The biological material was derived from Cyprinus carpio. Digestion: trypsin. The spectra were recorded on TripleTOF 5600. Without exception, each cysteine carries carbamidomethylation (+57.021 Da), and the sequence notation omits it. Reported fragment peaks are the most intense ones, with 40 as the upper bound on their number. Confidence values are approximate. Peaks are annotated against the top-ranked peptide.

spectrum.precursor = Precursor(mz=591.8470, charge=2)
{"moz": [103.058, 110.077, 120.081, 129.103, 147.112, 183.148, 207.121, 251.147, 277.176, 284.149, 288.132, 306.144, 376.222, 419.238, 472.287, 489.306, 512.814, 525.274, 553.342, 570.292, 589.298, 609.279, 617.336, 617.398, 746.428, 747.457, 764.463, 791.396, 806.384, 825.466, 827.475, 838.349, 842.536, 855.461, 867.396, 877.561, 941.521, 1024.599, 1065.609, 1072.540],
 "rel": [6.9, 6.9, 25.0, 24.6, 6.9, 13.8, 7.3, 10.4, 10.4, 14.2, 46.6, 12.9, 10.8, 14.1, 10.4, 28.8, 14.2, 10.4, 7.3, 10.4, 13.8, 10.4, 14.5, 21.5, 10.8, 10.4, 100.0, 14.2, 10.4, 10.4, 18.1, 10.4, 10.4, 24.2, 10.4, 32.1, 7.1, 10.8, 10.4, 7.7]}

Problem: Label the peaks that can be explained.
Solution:
  147.112 y1 +K
  376.222 y3 +QT
  489.306 y4 +L
  617.398 y5 +K
  764.463 y6 +F
  877.561 y7 +I
  1024.599 y8 +F
  512.814 y8++
  306.144 b3 +ASF
  129.103 y1-H2O
  288.132 b3-H2O
  120.081 Imm-F

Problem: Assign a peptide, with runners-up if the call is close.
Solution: ASFIFKLQTK
Est. probability: 0.99
Other contenders: none close

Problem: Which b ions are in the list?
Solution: b3.

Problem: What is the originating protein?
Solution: Uncharacterized protein LOC122136657 (LOC122136657, A0A9Q9ZX07), residues 355 to 364.

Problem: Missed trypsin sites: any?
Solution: Yes: after K6 (1 in all).

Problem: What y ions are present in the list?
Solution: y1, y3, y4, y5, y6, y7 and y8.